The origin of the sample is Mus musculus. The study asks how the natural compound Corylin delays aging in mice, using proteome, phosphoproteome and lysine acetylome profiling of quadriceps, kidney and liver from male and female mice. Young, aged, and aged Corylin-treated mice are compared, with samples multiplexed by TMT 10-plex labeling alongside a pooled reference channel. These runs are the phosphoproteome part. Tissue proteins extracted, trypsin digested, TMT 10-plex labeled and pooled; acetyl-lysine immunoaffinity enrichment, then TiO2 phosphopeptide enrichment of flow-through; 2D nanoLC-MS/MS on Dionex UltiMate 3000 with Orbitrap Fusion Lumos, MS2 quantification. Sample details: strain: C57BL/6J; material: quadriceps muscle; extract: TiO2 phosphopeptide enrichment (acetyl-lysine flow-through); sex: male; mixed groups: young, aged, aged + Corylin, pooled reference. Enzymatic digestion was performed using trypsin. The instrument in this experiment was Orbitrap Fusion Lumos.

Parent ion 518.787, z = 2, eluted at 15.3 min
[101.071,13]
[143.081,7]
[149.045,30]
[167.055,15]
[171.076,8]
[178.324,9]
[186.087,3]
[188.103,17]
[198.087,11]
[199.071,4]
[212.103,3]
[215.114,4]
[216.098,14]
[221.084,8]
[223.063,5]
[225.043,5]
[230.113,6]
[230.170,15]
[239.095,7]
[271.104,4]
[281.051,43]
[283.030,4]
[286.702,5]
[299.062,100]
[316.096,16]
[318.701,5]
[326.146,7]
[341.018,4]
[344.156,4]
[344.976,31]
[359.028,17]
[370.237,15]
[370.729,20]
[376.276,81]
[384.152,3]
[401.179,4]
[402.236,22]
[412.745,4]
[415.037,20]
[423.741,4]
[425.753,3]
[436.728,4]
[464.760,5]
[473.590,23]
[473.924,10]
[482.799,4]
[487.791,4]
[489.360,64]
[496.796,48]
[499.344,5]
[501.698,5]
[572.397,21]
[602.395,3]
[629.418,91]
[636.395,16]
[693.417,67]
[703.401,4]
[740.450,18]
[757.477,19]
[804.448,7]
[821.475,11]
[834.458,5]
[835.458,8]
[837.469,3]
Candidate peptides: {"NTQGM(ox)LK(tmt)": "very strong"}
Formula: C40[13C]4H78N11[15N]O14S
Explained intensity: 45%
Backbone bonds with an ion: 5 of 6
Protein's organism: Mus musculus
Measured neutral mass: 1035.559 Da
Fragment ions: 101.07: imm Q, 188.10: a2+, 198.09: b2-H2O+, 199.07: b2-NH3+, 216.10: b2+, 230.17: tag ion, 326.15: b3-H2O+, 344.16: b3+, 376.28: y1+, 384.15: b4-NH3+, 401.18: b4+, 489.36: y2+, 572.40: y3-CH4SO+, 629.42: y4-CH4SO+, 636.40: y3+, 693.42: y4+, 757.48: y5-CH4SO+, 804.45: y5-NH3+, 821.48: y5+